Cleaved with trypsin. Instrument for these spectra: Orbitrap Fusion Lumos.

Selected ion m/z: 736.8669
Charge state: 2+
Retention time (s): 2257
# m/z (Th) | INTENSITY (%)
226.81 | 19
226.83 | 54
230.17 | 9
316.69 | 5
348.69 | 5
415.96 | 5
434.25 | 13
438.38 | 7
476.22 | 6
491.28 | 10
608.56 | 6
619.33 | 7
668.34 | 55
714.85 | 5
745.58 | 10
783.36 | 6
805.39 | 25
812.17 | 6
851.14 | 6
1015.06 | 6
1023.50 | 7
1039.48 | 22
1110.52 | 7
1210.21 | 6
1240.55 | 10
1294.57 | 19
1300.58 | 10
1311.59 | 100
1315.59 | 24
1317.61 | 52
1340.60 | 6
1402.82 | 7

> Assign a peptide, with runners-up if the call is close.
  [+304.2071]-EGQADFASTSR [0.99]

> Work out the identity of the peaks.
668.34: y6 | 805.39: b5 | 1039.48: y10 | 434.25: b1 | 491.28: b2 | 619.33: b3 | 1023.50: b7 | 1110.52: b8 | 783.36: y7

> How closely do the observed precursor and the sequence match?
The deviation from the calculated m/z of 736.8687 is -2.4 ppm.